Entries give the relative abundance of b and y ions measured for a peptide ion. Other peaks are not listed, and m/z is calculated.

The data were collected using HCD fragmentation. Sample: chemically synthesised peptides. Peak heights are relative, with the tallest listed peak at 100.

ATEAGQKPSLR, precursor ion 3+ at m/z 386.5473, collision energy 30
```text
173.092 -> 19 "b2"
175.119 -> 13 "y1"
236.648 -> 3 "y4++"
300.695 -> 7 "y5++"
302.135 -> 4 "b3"
364.724 -> 3 "y6++"
375.235 -> 6 "y3"
393.235 -> 21 "y7++"
428.754 -> 49 "y8++"
472.288 -> 100 "y4"
493.275 -> 28 "y9++"
543.799 -> 19 "y10++"
600.383 -> 24 "y5"
785.463 -> 14 "y7"
856.500 -> 8 "y8"
```

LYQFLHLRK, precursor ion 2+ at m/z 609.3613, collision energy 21
```text
147.113 -> 8 "y1"
277.155 -> 31 "b2"
303.214 -> 24 "y2"
405.213 -> 48 "b3"
416.298 -> 21 "y3"
471.288 -> 100 "y7++"
536.309 -> 77 "b8++"
552.282 -> 24 "b4"
552.819 -> 50 "y8++"
553.357 -> 68 "y4"
665.366 -> 12 "b5"
666.441 -> 38 "y5"
802.425 -> 13 "b6"
813.509 -> 63 "y6"
915.509 -> 8 "b7"
941.568 -> 55 "y7"
```

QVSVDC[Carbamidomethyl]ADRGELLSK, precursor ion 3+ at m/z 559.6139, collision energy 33
```text
147.113 -> 30 "y1"
228.134 -> 8 "b2"
234.145 -> 52 "y2"
315.166 -> 2 "b3"
347.229 -> 9 "y3"
401.743 -> 4 "y7++"
459.256 -> 3 "y8++"
460.313 -> 5 "y4"
494.775 -> 5 "y9++"
574.790 -> 36 "y10++"
632.304 -> 100 "y11++"
646.377 -> 5 "y6"
681.838 -> 24 "y12++"
725.354 -> 87 "y13++"
765.865 -> 3 "b14++"
774.888 -> 8 "y14++"
802.478 -> 3 "y7"
988.542 -> 3 "y9"
1031.458 -> 4 "b9"
1148.573 -> 2 "y10"
1263.600 -> 5 "y11"
```

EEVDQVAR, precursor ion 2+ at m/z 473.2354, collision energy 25
```text
175.119 -> 14 "y1"
237.145 -> 2 "y4++"
246.156 -> 50 "y2"
259.092 -> 29 "b2"
294.659 -> 6 "y5++"
344.193 -> 29 "y6++"
345.224 -> 42 "y3"
358.161 -> 3 "b3"
408.714 -> 1 "y7++"
473.283 -> 41 "y4"
588.310 -> 100 "y5"
601.246 -> 1 "b5"
687.378 -> 56 "y6"
816.421 -> 2 "y7"
```

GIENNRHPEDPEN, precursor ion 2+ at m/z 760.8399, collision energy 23
```text
359.156 -> 93 "y3"
474.183 -> 19 "y4"
524.252 -> 9 "b9++"
581.765 -> 60 "b10++"
611.266 -> 14 "y10++"
675.787 -> 9 "y11++"
684.342 -> 10 "b6"
694.813 -> 49 "b12++"
700.278 -> 42 "y6"
821.401 -> 53 "b7"
1047.497 -> 14 "b9"
1162.524 -> 100 "b10"
```

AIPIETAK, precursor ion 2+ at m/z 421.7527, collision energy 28
```text
147.113 -> 4 "y1"
185.128 -> 10 "b2"
218.150 -> 1 "y2"
319.198 -> 3 "y3"
329.692 -> 100 "y6++"
386.234 -> 2 "y7++"
448.240 -> 9 "y4"
561.324 -> 6 "y5"
658.377 -> 51 "y6"
```